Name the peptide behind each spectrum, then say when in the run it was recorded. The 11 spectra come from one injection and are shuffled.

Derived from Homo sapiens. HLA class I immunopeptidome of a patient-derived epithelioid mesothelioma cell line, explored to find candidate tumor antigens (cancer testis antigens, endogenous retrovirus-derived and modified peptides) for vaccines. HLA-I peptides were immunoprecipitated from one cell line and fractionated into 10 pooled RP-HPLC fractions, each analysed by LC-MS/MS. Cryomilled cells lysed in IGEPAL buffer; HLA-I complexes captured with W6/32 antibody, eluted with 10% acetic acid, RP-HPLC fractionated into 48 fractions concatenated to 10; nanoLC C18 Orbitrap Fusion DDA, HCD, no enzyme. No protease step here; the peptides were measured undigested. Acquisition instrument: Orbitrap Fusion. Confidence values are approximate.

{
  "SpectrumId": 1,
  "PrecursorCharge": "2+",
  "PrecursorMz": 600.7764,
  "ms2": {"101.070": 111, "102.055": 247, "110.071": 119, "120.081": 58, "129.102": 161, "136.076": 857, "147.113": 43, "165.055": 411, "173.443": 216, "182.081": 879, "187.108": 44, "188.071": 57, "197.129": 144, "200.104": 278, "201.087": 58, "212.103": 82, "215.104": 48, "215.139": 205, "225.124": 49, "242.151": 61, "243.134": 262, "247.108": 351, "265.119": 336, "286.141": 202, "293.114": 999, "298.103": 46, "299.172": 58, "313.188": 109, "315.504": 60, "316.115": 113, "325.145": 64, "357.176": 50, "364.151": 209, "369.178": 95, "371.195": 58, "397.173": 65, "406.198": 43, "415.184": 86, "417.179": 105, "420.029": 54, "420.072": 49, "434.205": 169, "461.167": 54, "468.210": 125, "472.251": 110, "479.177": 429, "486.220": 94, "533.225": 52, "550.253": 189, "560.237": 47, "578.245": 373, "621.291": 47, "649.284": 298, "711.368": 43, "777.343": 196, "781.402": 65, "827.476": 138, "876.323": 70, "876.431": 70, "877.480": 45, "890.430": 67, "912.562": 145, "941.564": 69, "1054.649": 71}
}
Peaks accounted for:
101.070 → immonium Q
102.055 → immonium E
136.076 → immonium Y
182.081 → y(1)
187.108 → internal DV-CO
200.104 → internal AQ
201.087 → internal EA
215.104 → internal DV
215.139 → internal LE-CO
225.124 → internal LE-H2O
242.151 → internal QL
243.134 → internal LE
265.119 → a(2)
286.141 → internal ADV
293.114 → b(2)
298.103 → internal EAD-H2O
299.172 → internal VAQ
313.188 → internal AQL
316.115 → internal EAD
357.176 → internal ADVA
364.151 → b(3)
371.195 → internal QLE
406.198 → y(3)-H2O
415.184 → internal EADV
461.167 → b(4)-H2O
479.177 → b(4)
550.253 → a(5)
560.237 → b(5)-H2O
578.245 → b(5)
621.291 → a(6)
649.284 → b(6)
777.343 → b(7)
890.430 → b(8)
Leading candidate: YEADVAQLEY
Reliability: almost certain
Retention time: 68.7 min

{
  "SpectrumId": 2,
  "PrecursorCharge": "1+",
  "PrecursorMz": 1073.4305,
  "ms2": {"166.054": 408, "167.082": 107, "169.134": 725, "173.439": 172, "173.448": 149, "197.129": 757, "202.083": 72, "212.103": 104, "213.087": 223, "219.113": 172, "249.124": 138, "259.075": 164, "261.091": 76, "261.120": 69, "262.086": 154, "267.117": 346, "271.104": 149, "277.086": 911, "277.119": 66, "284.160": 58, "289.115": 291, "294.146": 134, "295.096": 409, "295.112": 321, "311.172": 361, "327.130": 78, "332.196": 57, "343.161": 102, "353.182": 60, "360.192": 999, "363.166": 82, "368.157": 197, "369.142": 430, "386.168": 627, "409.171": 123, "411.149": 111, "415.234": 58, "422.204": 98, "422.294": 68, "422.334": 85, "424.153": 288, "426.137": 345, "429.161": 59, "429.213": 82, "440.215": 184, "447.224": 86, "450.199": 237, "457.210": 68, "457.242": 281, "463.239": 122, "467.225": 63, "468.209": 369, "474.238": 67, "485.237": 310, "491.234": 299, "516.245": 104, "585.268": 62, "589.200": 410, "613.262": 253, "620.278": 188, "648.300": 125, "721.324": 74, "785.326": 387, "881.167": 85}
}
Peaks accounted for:
166.054 → y(1)
261.120 → a(3)
277.086 → y(2)-H2O
289.115 → b(3)
295.096 → y(2)
311.172 → internal NPV
360.192 → internal PVY
368.157 → b(4)-H2O
369.142 → b(4)-NH3
386.168 → b(4)
424.153 → internal YME
426.137 → y(3)
457.242 → a(5)
467.225 → b(5)-H2O
468.209 → b(5)-NH3
474.238 → internal NPVY
485.237 → b(5)
491.234 → internal PVYM
589.200 → y(4)
620.278 → internal PVYME
648.300 → b(6)
721.324 → y(6)-CH4SO
785.326 → y(6)
Leading candidate: SSNPVYMEM[+15.9949]
Reliability: almost certain
Retention time: 45.2 min

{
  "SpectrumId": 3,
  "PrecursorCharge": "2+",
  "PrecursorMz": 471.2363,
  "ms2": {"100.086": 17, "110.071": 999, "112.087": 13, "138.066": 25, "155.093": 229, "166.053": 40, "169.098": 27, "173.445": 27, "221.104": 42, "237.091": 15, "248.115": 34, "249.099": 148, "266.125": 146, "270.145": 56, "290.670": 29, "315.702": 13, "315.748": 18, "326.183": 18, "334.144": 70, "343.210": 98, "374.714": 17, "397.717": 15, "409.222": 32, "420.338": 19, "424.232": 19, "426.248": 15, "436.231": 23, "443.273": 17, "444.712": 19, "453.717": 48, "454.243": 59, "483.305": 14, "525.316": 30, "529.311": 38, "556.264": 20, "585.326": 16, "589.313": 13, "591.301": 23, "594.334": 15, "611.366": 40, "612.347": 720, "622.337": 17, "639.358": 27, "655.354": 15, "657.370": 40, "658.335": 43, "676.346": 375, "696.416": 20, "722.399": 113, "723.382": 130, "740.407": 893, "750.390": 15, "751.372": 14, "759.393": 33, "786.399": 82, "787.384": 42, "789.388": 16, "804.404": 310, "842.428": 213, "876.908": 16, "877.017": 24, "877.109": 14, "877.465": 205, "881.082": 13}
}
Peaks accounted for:
110.071 → immonium H
112.087 → immonium R-NH3
166.053 → y(1)
237.091 → y(2)
248.115 → b(2)-H2O
249.099 → b(2)-NH3
266.125 → b(2)
270.145 → y(3)-CH4SO
334.144 → y(3)
343.210 → internal SVR
426.248 → y(4)-CH4SO
525.316 → y(5)-CH4SO
589.313 → y(5)
591.301 → b(5)-NH3
612.347 → y(6)-CH4SO
658.335 → y(6)-H2O
676.346 → y(6)
740.407 → y(7)-CH4SO
759.393 → b(7)-NH3
786.399 → y(7)-H2O
787.384 → y(7)-NH3
804.404 → y(7)
Leading candidate: HQSVRPAM[+15.9949]
Reliability: almost certain
Retention time: 18.9 min

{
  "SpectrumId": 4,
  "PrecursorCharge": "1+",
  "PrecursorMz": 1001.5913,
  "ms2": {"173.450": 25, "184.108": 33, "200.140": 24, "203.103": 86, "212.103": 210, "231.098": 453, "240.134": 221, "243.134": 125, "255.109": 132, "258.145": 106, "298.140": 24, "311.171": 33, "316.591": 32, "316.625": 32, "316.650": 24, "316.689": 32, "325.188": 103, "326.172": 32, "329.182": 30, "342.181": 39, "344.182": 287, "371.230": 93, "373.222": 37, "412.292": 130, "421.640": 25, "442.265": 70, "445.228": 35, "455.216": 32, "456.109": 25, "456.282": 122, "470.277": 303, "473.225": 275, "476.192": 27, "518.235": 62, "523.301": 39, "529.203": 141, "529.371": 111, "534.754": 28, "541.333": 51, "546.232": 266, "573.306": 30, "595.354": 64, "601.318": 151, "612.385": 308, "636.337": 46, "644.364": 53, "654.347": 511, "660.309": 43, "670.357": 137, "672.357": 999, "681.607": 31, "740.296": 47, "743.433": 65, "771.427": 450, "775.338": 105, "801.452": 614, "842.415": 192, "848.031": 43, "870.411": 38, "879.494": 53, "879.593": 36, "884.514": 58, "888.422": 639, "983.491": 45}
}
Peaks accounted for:
203.103 → a(2)
231.098 → b(2)
311.171 → internal EKA-H2O
329.182 → internal EKA
344.182 → b(3)
371.230 → internal LEK
412.292 → internal KAVI
442.265 → internal LEKA
445.228 → a(4)
455.216 → b(4)-H2O
473.225 → b(4)
529.371 → y(5)
601.318 → b(5)
644.364 → a(6)
654.347 → b(6)-H2O
672.357 → b(6)
743.433 → a(7)
771.427 → b(7)
884.514 → b(8)
Leading candidate: TELEKAVIV
Reliability: almost certain
Retention time: 49.0 min

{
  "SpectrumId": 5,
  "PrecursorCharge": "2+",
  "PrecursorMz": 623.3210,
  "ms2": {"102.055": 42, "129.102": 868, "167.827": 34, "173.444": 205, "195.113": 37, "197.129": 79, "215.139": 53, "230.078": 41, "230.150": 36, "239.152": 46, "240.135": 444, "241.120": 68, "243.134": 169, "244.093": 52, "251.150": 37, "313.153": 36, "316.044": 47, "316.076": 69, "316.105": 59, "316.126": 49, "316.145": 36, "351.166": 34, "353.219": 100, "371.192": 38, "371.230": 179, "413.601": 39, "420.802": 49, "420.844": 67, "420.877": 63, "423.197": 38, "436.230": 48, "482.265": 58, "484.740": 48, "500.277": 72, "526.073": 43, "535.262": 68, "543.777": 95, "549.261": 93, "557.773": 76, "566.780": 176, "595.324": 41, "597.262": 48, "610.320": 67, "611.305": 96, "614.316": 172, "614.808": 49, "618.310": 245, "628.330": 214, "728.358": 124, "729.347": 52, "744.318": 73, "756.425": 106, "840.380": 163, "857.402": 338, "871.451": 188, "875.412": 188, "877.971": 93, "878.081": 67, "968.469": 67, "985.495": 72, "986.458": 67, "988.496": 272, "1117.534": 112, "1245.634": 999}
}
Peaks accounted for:
102.055 → immonium E
230.078 → internal DN
230.150 → a(2)
240.135 → b(2)-H2O
241.120 → b(2)-NH3
243.134 → y(2)-H2O
244.093 → internal NE
353.219 → b(3)-H2O
371.192 → internal IEQ
371.230 → b(3)
436.230 → b(7) 2+
482.265 → b(4)-H2O
484.740 → b(8)-NH3 2+
500.277 → b(4)
549.261 → b(9)-NH3 2+
557.773 → b(9) 2+
610.320 → b(5)-H2O
611.305 → b(5)-NH3
614.316 → precursor-H2O 2+
614.808 → precursor-NH3 2+
618.310 → y(5)
628.330 → b(5)
728.358 → y(6)-H2O
729.347 → y(6)-NH3
756.425 → b(6)
857.402 → y(7)-H2O
871.451 → b(7)
875.412 → y(7)
968.469 → b(8)-NH3
985.495 → b(8)
988.496 → y(8)
1117.534 → y(9)
1245.634 → precursor
Leading candidate: KEIEQKDNEI
Reliability: almost certain
Retention time: 21.8 min

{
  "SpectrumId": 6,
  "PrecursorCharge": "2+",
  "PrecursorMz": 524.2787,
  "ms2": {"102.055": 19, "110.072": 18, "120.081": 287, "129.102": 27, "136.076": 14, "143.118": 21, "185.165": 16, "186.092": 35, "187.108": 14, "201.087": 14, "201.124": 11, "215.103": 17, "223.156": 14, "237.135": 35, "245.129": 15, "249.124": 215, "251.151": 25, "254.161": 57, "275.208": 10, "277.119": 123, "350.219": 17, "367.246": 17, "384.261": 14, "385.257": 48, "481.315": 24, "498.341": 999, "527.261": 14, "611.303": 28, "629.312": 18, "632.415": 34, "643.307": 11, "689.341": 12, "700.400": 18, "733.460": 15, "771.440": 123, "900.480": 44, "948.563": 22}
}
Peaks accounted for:
102.055 → immonium E
120.081 → immonium F
201.087 → internal EA
249.124 → a(2)
254.161 → internal PR
277.119 → b(2)
367.246 → internal PRI
384.261 → y(3)-NH3
481.315 → y(4)-NH3
498.341 → y(4)
700.400 → y(6)
771.440 → y(7)
900.480 → y(8)
Leading candidate: FEASDPRII
Reliability: almost certain
Retention time: 51.9 min

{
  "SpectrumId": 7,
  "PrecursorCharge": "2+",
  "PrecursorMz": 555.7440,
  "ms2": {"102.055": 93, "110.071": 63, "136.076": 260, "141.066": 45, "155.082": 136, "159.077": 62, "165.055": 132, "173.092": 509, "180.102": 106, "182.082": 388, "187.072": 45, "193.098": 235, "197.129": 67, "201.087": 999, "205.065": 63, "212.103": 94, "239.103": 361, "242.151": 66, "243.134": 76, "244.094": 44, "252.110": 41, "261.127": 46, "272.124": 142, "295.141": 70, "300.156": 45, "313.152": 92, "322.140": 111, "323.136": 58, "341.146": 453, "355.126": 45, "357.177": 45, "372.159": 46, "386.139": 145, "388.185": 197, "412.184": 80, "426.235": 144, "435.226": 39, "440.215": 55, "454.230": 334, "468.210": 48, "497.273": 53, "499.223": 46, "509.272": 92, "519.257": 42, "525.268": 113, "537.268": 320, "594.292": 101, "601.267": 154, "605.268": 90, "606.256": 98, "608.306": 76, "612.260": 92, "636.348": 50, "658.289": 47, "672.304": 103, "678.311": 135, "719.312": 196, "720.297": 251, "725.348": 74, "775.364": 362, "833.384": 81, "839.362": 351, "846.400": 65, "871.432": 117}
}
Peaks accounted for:
102.055 → immonium E
136.076 → immonium Y
173.092 → a(2)
182.082 → y(1)
201.087 → b(2)
212.103 → internal PGG
239.103 → y(2)
244.094 → internal GGE
272.124 → b(3)
300.156 → internal GEL
322.140 → y(3)-CH4SO
341.146 → internal PGGE
357.177 → internal GGEL
386.139 → y(3)
435.226 → y(4)-CH4SO
454.230 → internal PGGEL
499.223 → y(4)
601.267 → internal PGGELM[+15.9949]
612.260 → b(7)
678.311 → y(7)-CH4SO
725.348 → b(8)
775.364 → y(8)-CH4SO
839.362 → y(8)
846.400 → y(9)-CH4SO
Leading candidate: AEAPGGELM[+15.9949]GY
Reliability: almost certain
Retention time: 51.0 min

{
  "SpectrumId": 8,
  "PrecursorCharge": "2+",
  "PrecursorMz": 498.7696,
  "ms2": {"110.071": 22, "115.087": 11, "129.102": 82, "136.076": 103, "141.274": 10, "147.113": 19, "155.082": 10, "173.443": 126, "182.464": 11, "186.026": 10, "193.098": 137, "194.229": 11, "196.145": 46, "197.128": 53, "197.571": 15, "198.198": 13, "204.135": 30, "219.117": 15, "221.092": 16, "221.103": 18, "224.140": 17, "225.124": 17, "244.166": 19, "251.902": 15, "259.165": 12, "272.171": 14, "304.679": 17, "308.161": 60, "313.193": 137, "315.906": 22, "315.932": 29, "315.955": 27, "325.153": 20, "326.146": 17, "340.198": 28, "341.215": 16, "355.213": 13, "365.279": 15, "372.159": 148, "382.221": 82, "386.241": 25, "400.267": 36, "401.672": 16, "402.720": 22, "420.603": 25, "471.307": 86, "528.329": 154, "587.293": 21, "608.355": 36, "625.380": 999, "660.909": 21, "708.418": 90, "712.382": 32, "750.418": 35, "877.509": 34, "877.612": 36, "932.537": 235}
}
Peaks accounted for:
129.102 → y(1)-H2O
147.113 → y(1)
155.082 → internal PG
197.128 → a(2)
225.124 → b(2)
244.166 → y(2)
304.679 → y(6)-NH3 2+
308.161 → b(3)-CH4SO
313.193 → y(6) 2+
372.159 → b(3)
382.221 → internal PGAR
400.267 → y(3)
471.307 → y(4)
528.329 → y(5)
608.355 → y(6)-NH3
625.380 → y(6)
708.418 → y(7)-CH4SO
Leading candidate: [-17.0265]-QIM[+15.9949]PGARPK
Reliability: almost certain
Retention time: 19.3 min

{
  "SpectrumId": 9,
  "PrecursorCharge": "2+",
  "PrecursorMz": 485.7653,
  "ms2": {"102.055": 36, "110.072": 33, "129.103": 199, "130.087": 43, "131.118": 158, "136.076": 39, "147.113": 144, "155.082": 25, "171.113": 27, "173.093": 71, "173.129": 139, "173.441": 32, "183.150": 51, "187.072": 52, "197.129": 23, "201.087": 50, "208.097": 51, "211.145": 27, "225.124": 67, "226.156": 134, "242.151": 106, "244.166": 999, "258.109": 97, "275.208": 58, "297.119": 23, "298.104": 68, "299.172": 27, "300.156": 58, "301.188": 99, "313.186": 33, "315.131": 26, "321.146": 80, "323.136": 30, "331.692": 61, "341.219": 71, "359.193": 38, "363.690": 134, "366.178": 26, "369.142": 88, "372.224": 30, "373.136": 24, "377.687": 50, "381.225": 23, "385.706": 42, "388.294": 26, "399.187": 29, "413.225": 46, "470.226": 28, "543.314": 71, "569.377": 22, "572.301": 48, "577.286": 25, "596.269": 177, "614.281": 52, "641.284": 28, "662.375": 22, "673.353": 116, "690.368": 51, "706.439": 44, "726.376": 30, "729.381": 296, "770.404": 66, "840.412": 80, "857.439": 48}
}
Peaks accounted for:
102.055 → immonium E
129.103 → y(1)-H2O
130.087 → y(1)-NH3
147.113 → y(1)
225.124 → b(2)-NH3
226.156 → y(2)-H2O
242.151 → b(2)
244.166 → y(2)
258.109 → internal GEA
297.119 → internal QGE-H2O
299.172 → b(3)
300.156 → internal ALD
315.131 → internal QGE
359.193 → y(3)
543.314 → y(5)
729.381 → y(7)
840.412 → y(8)-NH3
857.439 → y(8)
Leading candidate: IQGEALDPK
Reliability: almost certain
Retention time: 27.4 min

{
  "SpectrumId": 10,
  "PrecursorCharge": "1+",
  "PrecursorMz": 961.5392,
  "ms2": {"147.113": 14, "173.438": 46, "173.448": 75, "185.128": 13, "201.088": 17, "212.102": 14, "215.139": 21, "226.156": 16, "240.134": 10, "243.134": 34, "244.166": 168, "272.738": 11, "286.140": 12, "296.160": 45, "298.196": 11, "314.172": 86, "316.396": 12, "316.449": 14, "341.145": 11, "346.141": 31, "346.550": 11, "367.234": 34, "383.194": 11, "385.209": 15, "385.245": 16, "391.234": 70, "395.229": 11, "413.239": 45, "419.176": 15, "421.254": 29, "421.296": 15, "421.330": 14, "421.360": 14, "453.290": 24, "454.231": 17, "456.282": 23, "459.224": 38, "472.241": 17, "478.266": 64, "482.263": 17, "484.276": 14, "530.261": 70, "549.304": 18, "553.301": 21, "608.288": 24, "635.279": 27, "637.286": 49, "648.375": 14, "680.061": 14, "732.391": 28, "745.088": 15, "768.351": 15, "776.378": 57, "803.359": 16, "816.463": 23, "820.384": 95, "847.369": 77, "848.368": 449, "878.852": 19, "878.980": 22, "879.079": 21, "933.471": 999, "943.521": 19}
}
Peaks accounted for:
147.113 → y(1)
215.139 → a(2)
226.156 → y(2)-H2O
243.134 → b(2)
244.166 → y(2)
314.172 → b(3)
385.245 → a(4)
391.234 → y(3)
395.229 → b(4)-H2O
413.239 → b(4)
456.282 → a(5)
478.266 → y(4)
484.276 → b(5)
549.304 → y(5)
553.301 → b(6)-H2O
648.375 → y(6)
943.521 → precursor-H2O
Leading candidate: ELAVASFPK
Reliability: almost certain
Retention time: 49.2 min

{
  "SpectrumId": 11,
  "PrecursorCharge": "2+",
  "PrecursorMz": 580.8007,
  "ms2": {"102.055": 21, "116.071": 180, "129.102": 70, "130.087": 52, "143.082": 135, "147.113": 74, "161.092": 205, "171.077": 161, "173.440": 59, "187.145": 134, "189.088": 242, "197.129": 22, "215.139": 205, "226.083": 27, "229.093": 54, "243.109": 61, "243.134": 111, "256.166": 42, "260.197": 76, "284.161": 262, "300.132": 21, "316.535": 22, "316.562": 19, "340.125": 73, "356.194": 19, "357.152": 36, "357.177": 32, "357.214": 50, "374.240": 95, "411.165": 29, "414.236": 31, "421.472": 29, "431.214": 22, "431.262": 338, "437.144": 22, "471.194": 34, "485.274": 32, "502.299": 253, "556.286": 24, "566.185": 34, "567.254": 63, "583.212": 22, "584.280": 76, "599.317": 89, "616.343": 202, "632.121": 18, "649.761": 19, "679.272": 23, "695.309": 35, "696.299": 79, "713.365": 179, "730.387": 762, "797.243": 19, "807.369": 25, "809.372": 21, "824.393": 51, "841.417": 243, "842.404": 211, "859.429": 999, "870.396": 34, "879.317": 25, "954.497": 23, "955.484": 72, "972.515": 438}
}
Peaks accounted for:
102.055 → immonium E
129.102 → y(1)-H2O
130.087 → y(1)-NH3
147.113 → y(1)
161.092 → a(2)
171.077 → b(2)-H2O
187.145 → internal TL-CO
189.088 → b(2)
197.129 → internal TL-H2O
215.139 → internal TL
229.093 → internal NN
243.109 → internal NAG
243.134 → internal LE
260.197 → y(2)
284.161 → b(3)-H2O
300.132 → internal NNA
356.194 → internal AGNL
357.152 → internal NNAG
357.177 → internal LEN
357.214 → y(3)-NH3
374.240 → y(3)
414.236 → y(4)-NH3
431.214 → b(4)
431.262 → y(4)
485.274 → y(5)-NH3
502.299 → y(5)
599.317 → y(6)-NH3
616.343 → y(6)
713.365 → y(7)-NH3
730.387 → y(7)
841.417 → y(8)-H2O
842.404 → y(8)-NH3
859.429 → y(8)
954.497 → y(9)-H2O
955.484 → y(9)-NH3
972.515 → y(9)
Leading candidate: STLENNAGNLK
Reliability: almost certain
Retention time: 26.2 min